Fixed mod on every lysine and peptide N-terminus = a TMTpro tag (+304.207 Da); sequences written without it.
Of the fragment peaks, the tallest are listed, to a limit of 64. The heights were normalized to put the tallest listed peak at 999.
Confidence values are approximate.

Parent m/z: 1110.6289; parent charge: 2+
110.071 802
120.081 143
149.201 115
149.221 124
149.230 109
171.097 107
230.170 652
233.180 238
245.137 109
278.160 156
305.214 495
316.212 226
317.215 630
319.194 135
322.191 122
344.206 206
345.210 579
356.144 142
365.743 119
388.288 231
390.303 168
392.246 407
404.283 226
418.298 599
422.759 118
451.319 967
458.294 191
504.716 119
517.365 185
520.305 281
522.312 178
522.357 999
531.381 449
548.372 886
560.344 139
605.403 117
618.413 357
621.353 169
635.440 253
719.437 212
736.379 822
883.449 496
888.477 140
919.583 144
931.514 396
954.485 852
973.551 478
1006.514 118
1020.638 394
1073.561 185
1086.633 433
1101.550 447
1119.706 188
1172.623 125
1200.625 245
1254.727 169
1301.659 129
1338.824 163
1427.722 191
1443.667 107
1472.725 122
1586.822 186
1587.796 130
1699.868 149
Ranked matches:
  SQTDFAFVTGNLIAK | 99%
Mods: only the fixed ones
Calculated monoisotopic mass: 2219.2447 Da
Precursor mass error: -0.7 ppm
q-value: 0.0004
Organism: Mus musculus
Observed mass: 2219.243 Da
Residues whose order the peaks leave open: G10-N11
Assignments: y1 451.319; y2 522.357; y3 635.440; y6 919.583; y7 1020.638; y8 1119.706; b1 392.246; b2 520.305; b3 621.353; b4 736.379; b5 883.449; b6 954.485; b7 1101.550; b8 1200.625; b9 1301.659; b11 1472.725; y3-NH3 618.413; a7 1073.561; a8 1172.623; immonium F 120.081; whole tag 305.214

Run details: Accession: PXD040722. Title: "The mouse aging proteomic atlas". The sample material stems from Mus musculus. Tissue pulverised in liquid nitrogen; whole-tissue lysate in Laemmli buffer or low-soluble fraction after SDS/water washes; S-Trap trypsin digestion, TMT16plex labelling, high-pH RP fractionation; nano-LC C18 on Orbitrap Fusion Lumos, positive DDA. Sample conditions: strain: C57BL/6J; genotype: wild type; mixed in run: ages 6, 15, 24 and 30 months. Digestion enzyme: trypsin. Acquisition was done on Orbitrap Fusion Lumos.